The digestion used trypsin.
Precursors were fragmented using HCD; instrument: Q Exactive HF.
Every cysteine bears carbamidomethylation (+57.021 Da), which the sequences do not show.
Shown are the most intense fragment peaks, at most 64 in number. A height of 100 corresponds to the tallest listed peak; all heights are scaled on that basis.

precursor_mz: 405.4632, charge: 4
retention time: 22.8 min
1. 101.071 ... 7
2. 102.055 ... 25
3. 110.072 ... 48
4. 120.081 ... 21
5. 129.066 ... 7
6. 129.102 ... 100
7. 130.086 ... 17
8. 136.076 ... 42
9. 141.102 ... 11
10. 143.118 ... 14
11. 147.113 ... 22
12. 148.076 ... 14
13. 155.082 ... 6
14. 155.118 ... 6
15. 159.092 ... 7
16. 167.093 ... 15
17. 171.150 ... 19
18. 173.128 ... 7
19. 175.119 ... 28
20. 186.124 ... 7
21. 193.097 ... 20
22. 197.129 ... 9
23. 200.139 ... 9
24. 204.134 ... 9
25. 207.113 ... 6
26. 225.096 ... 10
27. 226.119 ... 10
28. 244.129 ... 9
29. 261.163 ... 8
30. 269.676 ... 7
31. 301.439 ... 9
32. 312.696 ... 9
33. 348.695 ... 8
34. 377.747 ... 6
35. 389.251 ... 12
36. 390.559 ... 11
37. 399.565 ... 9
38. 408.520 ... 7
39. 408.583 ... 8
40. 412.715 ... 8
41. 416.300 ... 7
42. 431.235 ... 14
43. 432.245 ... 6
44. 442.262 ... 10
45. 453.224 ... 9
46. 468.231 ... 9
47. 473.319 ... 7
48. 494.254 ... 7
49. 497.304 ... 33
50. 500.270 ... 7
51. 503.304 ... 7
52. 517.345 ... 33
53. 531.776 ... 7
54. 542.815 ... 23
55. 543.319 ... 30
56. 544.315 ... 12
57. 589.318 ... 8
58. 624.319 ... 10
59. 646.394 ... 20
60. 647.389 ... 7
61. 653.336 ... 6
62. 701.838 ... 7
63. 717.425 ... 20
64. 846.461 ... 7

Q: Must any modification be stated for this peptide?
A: None to report.

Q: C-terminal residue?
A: K, that is, lysine.

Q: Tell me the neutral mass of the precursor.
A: With 1.00728 as the proton mass, (m/z − 1.00728) × 4 = 1617.824 Da.

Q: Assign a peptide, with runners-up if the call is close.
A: VVDKDSEEAETIRK 0.99

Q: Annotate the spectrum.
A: y(1)-H2O at 129.102; y(4) at 517.345; Imm-E at 102.055; y(1) at 147.113; y(5) at 646.394; y(6) at 717.425; a(2) at 171.150; y(1)-NH3 at 130.086; b(4) at 442.262; y(3)-NH3++ at 200.139; y(7) at 846.461; y(3) at 416.300; y(12)-H2O++ at 701.838; y(9)++ at 531.776; y(11)++ at 653.336

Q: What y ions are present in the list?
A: y1, y3, y4, y5, y6, y7, y9 and y11.

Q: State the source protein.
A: Poly [ADP-ribose] polymerase (PARP1, A0A3Q2HCI1), residues 875 to 888.

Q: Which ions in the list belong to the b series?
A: b4.

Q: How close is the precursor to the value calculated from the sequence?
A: The error is +1.7 ppm, given a calculated m/z of 405.4625.